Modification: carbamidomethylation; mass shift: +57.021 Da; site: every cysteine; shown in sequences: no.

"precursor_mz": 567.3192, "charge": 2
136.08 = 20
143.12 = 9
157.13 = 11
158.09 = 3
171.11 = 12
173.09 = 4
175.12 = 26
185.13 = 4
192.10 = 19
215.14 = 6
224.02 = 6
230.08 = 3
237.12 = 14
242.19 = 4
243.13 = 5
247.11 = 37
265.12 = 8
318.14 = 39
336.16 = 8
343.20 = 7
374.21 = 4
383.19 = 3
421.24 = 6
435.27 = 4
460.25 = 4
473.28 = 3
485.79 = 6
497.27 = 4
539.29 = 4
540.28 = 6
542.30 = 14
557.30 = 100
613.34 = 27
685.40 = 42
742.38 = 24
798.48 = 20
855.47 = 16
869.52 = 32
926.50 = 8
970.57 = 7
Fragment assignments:
175.12 y1+
460.25 y4+
557.30 y5+
685.40 y6+
343.20 y6++
798.48 y7+
869.52 y8+
435.27 y8++
970.57 y9+
485.79 y9++
265.12 b2+
336.16 b3+
158.09 y1-NH3+
539.29 y5-H2O+
540.28 y5-NH3+
247.11 b2-H2O+
318.14 b3-H2O+
237.12 a2+
143.12 int LG-CO
157.13 int AI-CO
171.11 int LG
173.09 int TA
185.13 int AI
242.19 int IK
383.19 int PLGD
136.08 immonium Y
Proposed peptide: YTAIKPLGDR
Chance of being right: 99%
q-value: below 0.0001; Protein match: 20 kDa chaperonin, chloroplastic (KK1_042364, A0A151R1R8); Residues: 59-68; Organism: Cajanus cajan

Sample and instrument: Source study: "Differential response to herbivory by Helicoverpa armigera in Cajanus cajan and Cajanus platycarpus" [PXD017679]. Species sampled: Cajanus cajan. Leaf protein extraction, FASP digestion with trypsin, C18 stage-tip cleanup, LC-MS/MS on Q Exactive HF. Digestion enzyme: trypsin. The measurements were made on Q Exactive HF.